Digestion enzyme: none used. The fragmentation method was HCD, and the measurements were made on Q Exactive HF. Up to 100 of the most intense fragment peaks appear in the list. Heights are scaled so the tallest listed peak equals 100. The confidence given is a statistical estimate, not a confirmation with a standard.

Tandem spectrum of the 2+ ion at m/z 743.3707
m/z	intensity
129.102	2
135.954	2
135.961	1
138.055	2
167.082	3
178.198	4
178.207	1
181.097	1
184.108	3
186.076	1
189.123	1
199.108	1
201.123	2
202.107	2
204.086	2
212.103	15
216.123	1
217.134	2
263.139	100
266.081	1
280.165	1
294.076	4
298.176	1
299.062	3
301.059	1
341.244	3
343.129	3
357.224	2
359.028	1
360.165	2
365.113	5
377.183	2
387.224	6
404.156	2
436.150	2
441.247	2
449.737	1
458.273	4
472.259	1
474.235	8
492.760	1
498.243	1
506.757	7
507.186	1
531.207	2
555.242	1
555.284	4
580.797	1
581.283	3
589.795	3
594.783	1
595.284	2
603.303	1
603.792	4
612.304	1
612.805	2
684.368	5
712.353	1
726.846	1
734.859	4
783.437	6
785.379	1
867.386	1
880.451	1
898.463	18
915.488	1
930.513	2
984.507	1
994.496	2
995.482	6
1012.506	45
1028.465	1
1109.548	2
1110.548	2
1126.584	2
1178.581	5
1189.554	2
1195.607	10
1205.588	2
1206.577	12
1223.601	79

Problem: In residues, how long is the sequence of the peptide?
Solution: Peptide length = 13 residues.

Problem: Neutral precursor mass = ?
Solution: The m/z less the proton mass (1.00728), all multiplied by 2, is 1484.727 Da.

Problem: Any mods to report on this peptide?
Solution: None to report.

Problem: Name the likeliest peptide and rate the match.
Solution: ISRTPEVDNPNPF (0.99)

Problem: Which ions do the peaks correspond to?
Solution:
181.097 → internal TP-18
184.108 → internal NP-28
199.108 → internal TP
201.123 → b2
212.103 → internal NP
263.139 → y2
357.224 → b3
377.183 → y3
441.247 → b4-17
449.737 → b8^2
458.273 → b4
474.235 → y4
498.243 → b9-17^2
506.757 → b9^2
555.242 → internal PEVDN
555.284 → b10^2
603.303 → b11-18^2
603.792 → b11-17^2
612.304 → b11^2
612.805 → b11^2 M+1
684.368 → b6
734.859 → precursor-17^2
783.437 → b7
880.451 → b8-18
898.463 → b8
984.507 → a9
994.496 → b9-18
995.482 → b9-17
1012.506 → b9
1028.465 → y9
1195.607 → a11
1205.588 → b11-18
1206.577 → b11-17
1223.601 → b11

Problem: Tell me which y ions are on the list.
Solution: y2, y3, y4 and y9.

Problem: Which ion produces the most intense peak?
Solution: The peak at m/z 263.139 is assigned to y2, which represents the last 2 residues (PF), charge 1+.

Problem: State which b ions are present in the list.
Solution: b2, b3, b4, b6, b7, b8, b9, b10 and b11.

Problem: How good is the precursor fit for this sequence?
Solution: Against the calculated m/z of 743.3703, the error is +0.6 ppm.